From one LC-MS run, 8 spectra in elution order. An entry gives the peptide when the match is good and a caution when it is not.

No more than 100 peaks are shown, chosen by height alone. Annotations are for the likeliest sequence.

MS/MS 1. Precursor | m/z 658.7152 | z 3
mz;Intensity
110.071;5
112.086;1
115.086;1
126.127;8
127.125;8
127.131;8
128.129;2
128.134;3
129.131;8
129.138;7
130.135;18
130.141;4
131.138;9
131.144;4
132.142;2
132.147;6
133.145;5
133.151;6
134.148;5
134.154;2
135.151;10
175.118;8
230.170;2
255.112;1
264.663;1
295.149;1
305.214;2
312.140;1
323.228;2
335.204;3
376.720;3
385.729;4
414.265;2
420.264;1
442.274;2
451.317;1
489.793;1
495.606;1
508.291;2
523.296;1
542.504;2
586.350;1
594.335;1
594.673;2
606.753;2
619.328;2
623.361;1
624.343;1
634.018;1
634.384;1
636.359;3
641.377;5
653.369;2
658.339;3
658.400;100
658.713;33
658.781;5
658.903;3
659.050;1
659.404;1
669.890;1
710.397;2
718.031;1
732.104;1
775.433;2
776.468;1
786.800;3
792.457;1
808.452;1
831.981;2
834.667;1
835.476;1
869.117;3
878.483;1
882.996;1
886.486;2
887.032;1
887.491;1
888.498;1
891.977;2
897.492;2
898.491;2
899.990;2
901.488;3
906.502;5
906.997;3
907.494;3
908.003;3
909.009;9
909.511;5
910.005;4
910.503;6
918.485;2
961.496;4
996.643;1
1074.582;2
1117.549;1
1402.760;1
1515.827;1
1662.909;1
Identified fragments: 110.071 -> immonium H, 112.086 -> immonium R-NH3, 126.127 -> reporter ion, 127.125 -> reporter ion, 127.131 -> reporter ion, 128.129 -> reporter ion, 128.134 -> reporter ion, 129.131 -> reporter ion, 129.138 -> reporter ion, 130.135 -> reporter ion, 130.141 -> reporter ion, 131.138 -> reporter ion, 131.144 -> reporter ion, 132.142 -> reporter ion, 132.147 -> reporter ion, 133.145 -> reporter ion, 133.151 -> reporter ion, 134.148 -> reporter ion, 134.154 -> reporter ion, 135.151 -> reporter ion, 175.118 -> y1+, 295.149 -> y2-NH3+, 305.214 -> tag ion, 335.204 -> b3++, 376.720 -> b4-H2O++, 385.729 -> b4++, 442.274 -> b1+, 594.335 -> y10-NH3++, 619.328 -> y5-NH3+, 636.359 -> y5+, 653.369 -> y11++, 658.713 -> precursor+++, 659.050 -> precursor+++ 13C, 669.890 -> b9++, 710.397 -> y12++, 775.433 -> y6-NH3+, 792.457 -> y6+, 831.981 -> b12++, 961.496 -> y8-NH3+, 1074.582 -> y9-NH3+, 1402.760 -> y12-NH3+, 1515.827 -> y13-NH3+
Candidate peptides:
  [+304.2071]-HLNTLLGERPVQHR (99%)

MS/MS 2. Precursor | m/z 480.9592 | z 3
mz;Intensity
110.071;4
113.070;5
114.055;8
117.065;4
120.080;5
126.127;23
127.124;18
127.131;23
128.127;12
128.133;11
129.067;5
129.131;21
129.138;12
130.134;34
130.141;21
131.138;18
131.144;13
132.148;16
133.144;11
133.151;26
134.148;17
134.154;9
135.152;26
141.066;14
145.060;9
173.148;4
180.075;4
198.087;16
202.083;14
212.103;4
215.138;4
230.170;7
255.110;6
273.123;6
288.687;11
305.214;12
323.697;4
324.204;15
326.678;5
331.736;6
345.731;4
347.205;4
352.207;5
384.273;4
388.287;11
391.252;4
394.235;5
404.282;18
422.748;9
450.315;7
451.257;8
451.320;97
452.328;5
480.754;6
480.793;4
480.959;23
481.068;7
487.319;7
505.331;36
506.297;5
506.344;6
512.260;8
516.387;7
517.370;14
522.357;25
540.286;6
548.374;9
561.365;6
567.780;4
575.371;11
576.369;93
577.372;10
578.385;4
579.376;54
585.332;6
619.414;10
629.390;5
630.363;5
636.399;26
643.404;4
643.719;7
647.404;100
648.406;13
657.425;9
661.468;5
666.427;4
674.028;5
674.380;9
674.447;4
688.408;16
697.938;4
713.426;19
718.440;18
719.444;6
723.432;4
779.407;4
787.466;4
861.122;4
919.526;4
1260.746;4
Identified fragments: 117.065 -> internal SG-CO, 126.127 -> reporter ion, 127.124 -> reporter ion, 127.131 -> reporter ion, 128.127 -> reporter ion, 128.133 -> reporter ion, 129.067 -> internal GA, 129.131 -> reporter ion, 129.138 -> reporter ion, 130.134 -> reporter ion, 130.141 -> reporter ion, 131.138 -> reporter ion, 131.144 -> reporter ion, 132.148 -> reporter ion, 133.144 -> reporter ion, 133.151 -> reporter ion, 134.148 -> reporter ion, 134.154 -> reporter ion, 135.152 -> reporter ion, 145.060 -> internal SG, 202.083 -> internal SGG, 305.214 -> tag ion, 451.320 -> y1+, 452.328 -> y1+ 13C, 480.959 -> precursor+++, 487.319 -> b2-H2O+, 505.331 -> b2+, 522.357 -> y2+, 548.374 -> a3+, 561.365 -> y3-H2O+, 576.369 -> b3+, 577.372 -> b3+ 13C, 579.376 -> y3+, 619.414 -> a4+, 629.390 -> b4-H2O+, 636.399 -> y4+, 647.404 -> b4+, 648.406 -> b4+ 13C, 718.440 -> b5+, 719.444 -> b5+ 13C, 723.432 -> y5+, 787.466 -> b6-H2O+, 919.526 -> b8+
Candidate peptides:
  [+304.2071]-SLAAASGGAK[+304.2071] (99%)

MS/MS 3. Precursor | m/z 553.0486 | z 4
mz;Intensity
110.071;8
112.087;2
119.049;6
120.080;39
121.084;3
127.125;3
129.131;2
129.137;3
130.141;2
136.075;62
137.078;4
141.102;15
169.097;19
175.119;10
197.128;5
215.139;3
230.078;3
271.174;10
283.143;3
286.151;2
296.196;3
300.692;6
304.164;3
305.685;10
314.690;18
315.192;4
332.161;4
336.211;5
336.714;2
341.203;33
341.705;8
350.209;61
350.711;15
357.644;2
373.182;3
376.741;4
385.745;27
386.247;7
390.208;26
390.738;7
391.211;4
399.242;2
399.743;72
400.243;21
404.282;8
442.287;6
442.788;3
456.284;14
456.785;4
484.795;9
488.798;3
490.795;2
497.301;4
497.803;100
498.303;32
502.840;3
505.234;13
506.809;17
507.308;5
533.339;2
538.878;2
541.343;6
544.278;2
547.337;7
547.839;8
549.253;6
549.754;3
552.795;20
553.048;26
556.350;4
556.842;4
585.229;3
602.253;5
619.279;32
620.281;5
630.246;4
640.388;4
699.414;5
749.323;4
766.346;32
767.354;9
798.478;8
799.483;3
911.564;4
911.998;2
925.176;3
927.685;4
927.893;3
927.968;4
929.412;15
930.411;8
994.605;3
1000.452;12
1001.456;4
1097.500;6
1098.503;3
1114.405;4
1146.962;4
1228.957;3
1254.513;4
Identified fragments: 110.071 -> immonium H, 112.087 -> immonium R-NH3, 120.080 -> immonium F, 121.084 -> immonium F 13C, 127.125 -> reporter ion, 129.131 -> reporter ion, 129.137 -> reporter ion, 130.141 -> reporter ion, 136.075 -> immonium Y, 137.078 -> immonium Y 13C, 141.102 -> internal PA-CO, 169.097 -> internal PA, 175.119 -> y1+, 197.128 -> internal VP, 215.139 -> internal IT, 230.078 -> internal ND, 271.174 -> b2++, 286.151 -> y2-NH3+, 305.685 -> b3-H2O++, 314.690 -> b3++, 315.192 -> b3++ 13C, 332.161 -> internal PAY, 341.203 -> b4-H2O++, 341.705 -> b4-H2O++ 13C, 350.209 -> b4++, 350.711 -> b4++ 13C, 373.182 -> y3-NH3+, 390.208 -> y3+, 390.738 -> b5-H2O++, 391.211 -> y3+ 13C, 399.743 -> b5++, 400.243 -> b5++ 13C, 404.282 -> b1+, 456.284 -> b6++, 456.785 -> b6++ 13C, 497.803 -> b7-H2O++, 498.303 -> b7-H2O++ 13C, 505.234 -> y4+, 506.809 -> b7++, 507.308 -> b7++ 13C, 541.343 -> b2+, 547.337 -> b8-H2O++, 547.839 -> b8-H2O++ 13C, 549.253 -> y9++, 549.754 -> y9++ 13C, 552.795 -> precursor++++, 553.048 -> precursor++++ 13C, 556.350 -> b8++, 602.253 -> y5-NH3+, 619.279 -> y5+, 620.281 -> y5+ 13C, 640.388 -> b10++, 699.414 -> b4+, 749.323 -> y6-NH3+, 766.346 -> y6+, 767.354 -> y6+ 13C, 798.478 -> b5+, 799.483 -> b5+ 13C, 911.564 -> b6+, 929.412 -> y7+, 930.411 -> y7+ 13C, 994.605 -> b7-H2O+, 1000.452 -> y8+, 1001.456 -> y8+ 13C, 1097.500 -> y9+, 1098.503 -> y9+ 13C
Candidate peptides:
  [+304.2071]-VHSAVITVPAYFNDSQR via the M+1 peak (99%)

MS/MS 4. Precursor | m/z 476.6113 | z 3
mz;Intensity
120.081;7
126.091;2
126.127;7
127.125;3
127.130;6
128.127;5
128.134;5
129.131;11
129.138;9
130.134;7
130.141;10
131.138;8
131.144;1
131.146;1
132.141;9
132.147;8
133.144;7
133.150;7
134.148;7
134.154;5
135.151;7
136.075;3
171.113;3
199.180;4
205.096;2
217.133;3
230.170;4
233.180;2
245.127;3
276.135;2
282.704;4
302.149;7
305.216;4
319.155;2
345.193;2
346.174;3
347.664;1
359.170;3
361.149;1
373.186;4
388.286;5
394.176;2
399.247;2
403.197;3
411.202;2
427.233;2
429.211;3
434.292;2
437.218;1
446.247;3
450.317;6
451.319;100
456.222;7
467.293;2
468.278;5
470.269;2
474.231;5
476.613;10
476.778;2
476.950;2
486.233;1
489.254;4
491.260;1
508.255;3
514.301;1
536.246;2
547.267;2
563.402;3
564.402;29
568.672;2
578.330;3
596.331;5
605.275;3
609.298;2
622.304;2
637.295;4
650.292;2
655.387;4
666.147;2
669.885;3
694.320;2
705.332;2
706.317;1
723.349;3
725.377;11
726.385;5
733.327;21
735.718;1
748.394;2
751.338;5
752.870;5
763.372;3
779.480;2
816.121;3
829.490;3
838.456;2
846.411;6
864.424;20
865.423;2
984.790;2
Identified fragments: 120.081 -> immonium F, 126.127 -> reporter ion, 127.125 -> reporter ion, 127.130 -> reporter ion, 128.127 -> reporter ion, 128.134 -> reporter ion, 129.131 -> reporter ion, 129.138 -> reporter ion, 130.134 -> reporter ion, 130.141 -> reporter ion, 131.138 -> reporter ion, 131.144 -> reporter ion, 131.146 -> reporter ion, 132.141 -> reporter ion, 132.147 -> reporter ion, 133.144 -> reporter ion, 133.150 -> reporter ion, 134.148 -> reporter ion, 134.154 -> reporter ion, 135.151 -> reporter ion, 136.075 -> immonium Y, 171.113 -> a2+, 205.096 -> internal FG, 217.133 -> internal PF-CO, 245.127 -> internal PF, 276.135 -> internal FGA, 282.704 -> y2++, 302.149 -> internal PFG, 305.216 -> tag ion, 346.174 -> b3+, 373.186 -> internal PFGA, 403.197 -> b4+, 434.292 -> y1-NH3+, 451.319 -> y1+, 456.222 -> b5-H2O+, 474.231 -> b5+, 476.613 -> precursor+++, 476.950 -> precursor+++ 13C, 536.246 -> internal PFGAY, 564.402 -> y2+, 609.298 -> a6+, 637.295 -> b6+, 694.320 -> b7+, 723.349 -> a8+, 733.327 -> b8-H2O+, 751.338 -> b8+, 846.411 -> b9-H2O+, 864.424 -> b9+, 865.423 -> b9+ 13C
Candidate peptides:
  TPFGAYGGLLK[+304.2071] (99%)

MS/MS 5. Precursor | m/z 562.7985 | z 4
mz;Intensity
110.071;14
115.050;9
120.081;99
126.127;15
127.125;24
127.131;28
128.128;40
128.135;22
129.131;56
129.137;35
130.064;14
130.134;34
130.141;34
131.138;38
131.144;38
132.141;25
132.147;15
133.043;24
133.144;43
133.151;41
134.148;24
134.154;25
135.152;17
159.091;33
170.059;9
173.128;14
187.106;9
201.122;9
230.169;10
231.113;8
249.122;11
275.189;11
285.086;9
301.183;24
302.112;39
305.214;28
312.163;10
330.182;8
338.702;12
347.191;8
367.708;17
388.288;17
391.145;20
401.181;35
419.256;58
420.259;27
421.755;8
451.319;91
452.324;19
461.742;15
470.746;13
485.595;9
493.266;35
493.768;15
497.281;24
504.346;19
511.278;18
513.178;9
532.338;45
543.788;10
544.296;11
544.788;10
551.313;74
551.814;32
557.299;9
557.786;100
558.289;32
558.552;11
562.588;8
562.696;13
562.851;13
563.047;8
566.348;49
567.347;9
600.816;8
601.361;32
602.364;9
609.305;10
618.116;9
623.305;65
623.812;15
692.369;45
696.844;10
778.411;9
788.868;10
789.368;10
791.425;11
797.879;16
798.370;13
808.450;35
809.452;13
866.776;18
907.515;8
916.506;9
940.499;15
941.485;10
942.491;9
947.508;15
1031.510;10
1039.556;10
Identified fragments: 120.081 -> immonium F, 126.127 -> reporter ion, 127.125 -> reporter ion, 127.131 -> reporter ion, 128.128 -> reporter ion, 128.135 -> reporter ion, 129.131 -> reporter ion, 129.137 -> reporter ion, 130.134 -> reporter ion, 130.141 -> reporter ion, 131.138 -> reporter ion, 131.144 -> reporter ion, 132.141 -> reporter ion, 132.147 -> reporter ion, 133.043 -> immonium C(cam), 133.144 -> reporter ion, 133.151 -> reporter ion, 134.148 -> reporter ion, 134.154 -> reporter ion, 135.152 -> reporter ion, 159.091 -> immonium W, 305.214 -> tag ion, 338.702 -> y3-H2O++, 367.708 -> y4-NH3++, 401.181 -> internal VWD, 419.256 -> b1+, 420.259 -> b1+ 13C, 451.319 -> y1+, 452.324 -> y1+ 13C, 504.346 -> a2+, 532.338 -> b2+, 566.348 -> y2+, 567.347 -> y2+ 13C, 692.369 -> b3+, 778.411 -> y11++, 791.425 -> y5-NH3+, 808.450 -> y5+, 809.452 -> y5+ 13C, 907.515 -> y6+, 940.499 -> b5+, 1039.556 -> b6+
Candidate peptides:
  [+304.2071]-NIC[+57.0215]FTVWDVGGQDK[+304.2071] via the M+1 peak (99%)

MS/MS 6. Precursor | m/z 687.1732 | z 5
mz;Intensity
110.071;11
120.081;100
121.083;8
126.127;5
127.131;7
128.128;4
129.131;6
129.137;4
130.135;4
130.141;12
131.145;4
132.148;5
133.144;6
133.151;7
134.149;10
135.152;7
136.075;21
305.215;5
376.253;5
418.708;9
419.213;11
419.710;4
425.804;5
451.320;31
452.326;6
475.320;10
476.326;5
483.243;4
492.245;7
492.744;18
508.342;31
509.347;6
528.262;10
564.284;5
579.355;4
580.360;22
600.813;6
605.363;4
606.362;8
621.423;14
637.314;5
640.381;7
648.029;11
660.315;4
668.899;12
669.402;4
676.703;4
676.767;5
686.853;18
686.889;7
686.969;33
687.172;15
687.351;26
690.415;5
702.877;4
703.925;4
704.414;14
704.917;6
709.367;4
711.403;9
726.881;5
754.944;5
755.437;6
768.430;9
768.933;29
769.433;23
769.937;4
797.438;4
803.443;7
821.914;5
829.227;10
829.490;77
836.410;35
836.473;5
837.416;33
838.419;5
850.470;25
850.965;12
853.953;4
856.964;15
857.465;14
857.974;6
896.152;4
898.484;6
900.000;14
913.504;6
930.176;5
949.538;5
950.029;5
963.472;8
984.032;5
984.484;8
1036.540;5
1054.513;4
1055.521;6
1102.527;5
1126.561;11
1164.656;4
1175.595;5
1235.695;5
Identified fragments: 120.081 -> immonium F, 121.083 -> immonium F 13C, 126.127 -> reporter ion, 127.131 -> reporter ion, 128.128 -> reporter ion, 129.131 -> reporter ion, 129.137 -> reporter ion, 130.135 -> reporter ion, 130.141 -> reporter ion, 131.145 -> reporter ion, 132.148 -> reporter ion, 133.144 -> reporter ion, 133.151 -> reporter ion, 134.149 -> reporter ion, 135.152 -> reporter ion, 136.075 -> immonium Y, 305.215 -> tag ion, 425.804 -> b2++, 451.320 -> y1+, 452.326 -> y1+ 13C, 580.360 -> y2+, 640.381 -> b6++, 668.899 -> b7++, 669.402 -> b7++ 13C, 686.969 -> precursor^5, 687.172 -> precursor^5 13C, 702.877 -> y10++, 704.414 -> b8++, 704.917 -> b8++ 13C, 711.403 -> y3+, 768.933 -> b9++, 769.433 -> b9++ 13C, 769.937 -> b9++ 13C2, 850.470 -> b10++, 850.965 -> b10++ 13C, 900.000 -> b11++, 913.504 -> y5+, 949.538 -> b12++
Candidate peptides:
  [+304.2071]-IK[+304.2071]WGDAGAEYVVESTGVFTTMEK[+304.2071] via the M+1 peak (99%)

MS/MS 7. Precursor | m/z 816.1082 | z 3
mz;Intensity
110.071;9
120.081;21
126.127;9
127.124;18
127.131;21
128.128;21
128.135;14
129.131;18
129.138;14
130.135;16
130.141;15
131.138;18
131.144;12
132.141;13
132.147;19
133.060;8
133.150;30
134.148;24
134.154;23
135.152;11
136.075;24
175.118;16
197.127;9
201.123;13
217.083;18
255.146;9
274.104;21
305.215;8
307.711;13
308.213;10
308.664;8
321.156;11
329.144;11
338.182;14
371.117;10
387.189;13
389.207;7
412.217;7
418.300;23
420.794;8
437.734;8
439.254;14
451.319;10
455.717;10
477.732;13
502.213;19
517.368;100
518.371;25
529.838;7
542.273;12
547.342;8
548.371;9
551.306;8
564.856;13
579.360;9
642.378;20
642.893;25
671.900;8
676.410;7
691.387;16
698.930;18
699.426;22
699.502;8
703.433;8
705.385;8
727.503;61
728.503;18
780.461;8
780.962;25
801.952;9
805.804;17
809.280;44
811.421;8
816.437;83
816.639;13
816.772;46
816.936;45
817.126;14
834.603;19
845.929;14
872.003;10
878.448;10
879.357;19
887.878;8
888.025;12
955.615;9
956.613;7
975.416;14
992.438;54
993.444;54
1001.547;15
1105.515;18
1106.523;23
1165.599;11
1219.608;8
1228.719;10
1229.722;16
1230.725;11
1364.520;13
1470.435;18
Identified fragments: 126.127 -> reporter ion, 127.124 -> reporter ion, 127.131 -> reporter ion, 128.128 -> reporter ion, 128.135 -> reporter ion, 129.131 -> reporter ion, 129.138 -> reporter ion, 130.135 -> reporter ion, 130.141 -> reporter ion, 131.138 -> reporter ion, 131.144 -> reporter ion, 132.141 -> reporter ion, 132.147 -> reporter ion, 133.150 -> reporter ion, 134.148 -> reporter ion, 134.154 -> reporter ion, 135.152 -> reporter ion, 136.075 -> immonium Y, 175.118 -> y1+, 274.104 -> internal DTG, 305.215 -> tag ion, 321.156 -> y2-NH3+, 338.182 -> y2+, 387.189 -> internal LDTG, 418.300 -> b1+, 439.254 -> internal PLLD, 517.368 -> b2+, 518.371 -> b2+ 13C, 727.503 -> b4+, 728.503 -> b4+ 13C, 879.357 -> y8+, 955.615 -> b6+, 956.613 -> b6+ 13C, 975.416 -> y9-NH3+, 992.438 -> y9+, 993.444 -> y9+ 13C, 1105.515 -> y10+, 1106.523 -> y10+ 13C, 1228.719 -> b9+
Candidate peptides:
  [+304.2071]-LVPLLDTGDIIIDGGNS[-18.0106]EYR (35%)
  [+304.2071]-LVPLLDTGDIIID[-18.0106]GGNSEYR (35%)
  [+304.2071]-LVPLLDTGDIIIDGGNSE[-18.0106]YR (15%)
The peaks do not settle the modification site.

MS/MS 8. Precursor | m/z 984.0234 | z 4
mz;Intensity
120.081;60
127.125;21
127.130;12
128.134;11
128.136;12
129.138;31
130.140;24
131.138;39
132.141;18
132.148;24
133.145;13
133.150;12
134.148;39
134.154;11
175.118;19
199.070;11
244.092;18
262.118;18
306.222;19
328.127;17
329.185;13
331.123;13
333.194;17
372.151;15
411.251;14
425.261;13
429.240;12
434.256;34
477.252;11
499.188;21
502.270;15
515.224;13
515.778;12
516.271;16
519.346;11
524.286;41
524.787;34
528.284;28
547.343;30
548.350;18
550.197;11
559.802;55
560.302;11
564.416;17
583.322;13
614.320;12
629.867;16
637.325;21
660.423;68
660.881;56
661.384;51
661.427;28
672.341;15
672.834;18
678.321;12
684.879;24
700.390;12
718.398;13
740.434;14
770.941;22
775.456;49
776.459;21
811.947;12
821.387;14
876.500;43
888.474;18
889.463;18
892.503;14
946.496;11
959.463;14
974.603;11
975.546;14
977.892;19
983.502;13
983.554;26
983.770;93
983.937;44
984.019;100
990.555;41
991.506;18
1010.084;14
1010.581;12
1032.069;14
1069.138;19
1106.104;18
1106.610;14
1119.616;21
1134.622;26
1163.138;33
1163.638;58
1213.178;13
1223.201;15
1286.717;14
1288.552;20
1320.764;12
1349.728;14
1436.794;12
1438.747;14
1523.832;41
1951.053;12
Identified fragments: 120.081 -> immonium F, 127.125 -> reporter ion, 127.130 -> reporter ion, 128.134 -> reporter ion, 128.136 -> reporter ion, 129.138 -> reporter ion, 130.140 -> reporter ion, 131.138 -> reporter ion, 132.141 -> reporter ion, 132.148 -> reporter ion, 133.145 -> reporter ion, 133.150 -> reporter ion, 134.148 -> reporter ion, 134.154 -> reporter ion, 175.118 -> y1+, 244.092 -> internal AGD, 262.118 -> internal GGF, 329.185 -> internal LSQ, 331.123 -> internal DTN, 434.256 -> b1+, 519.346 -> a2+, 547.343 -> b2+, 548.350 -> b2+ 13C, 660.423 -> b3+, 660.881 -> y8++, 661.384 -> y8++ 13C, 661.427 -> b3+ 13C, 678.321 -> y5+, 718.398 -> y9++, 775.456 -> b4+, 776.459 -> b4+ 13C, 876.500 -> b5+, 888.474 -> y7+, 975.546 -> y14++, 990.555 -> b6+, 1032.069 -> y15++, 1320.764 -> y8+
Candidate peptides:
  [+304.2071]-EIIDTNGAGDAFVGGFLSQLVSDK[+304.2071]PLTEC[+57.0215]IR via the M+2 peak (80%)
  [+304.2071]-EIIDTNGAGDAFVGGFLSQ[+0.9840]LVSDK[+304.2071]PLTEC[+57.0215]IR via the M+1 peak (5%)
Either deamidation, or the instrument picked a heavier isotope.

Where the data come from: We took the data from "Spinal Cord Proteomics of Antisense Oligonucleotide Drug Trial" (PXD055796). The sample analysed here came from Homo sapiens. Experimental condition: run type: fraction series; material: spinal cord tissue; extract: high-pH reversed-phase peptide fraction; fraction: 06. Digestion protease: trypsin. Fragmentation was carried out by HCD, with Orbitrap Astral as the instrument.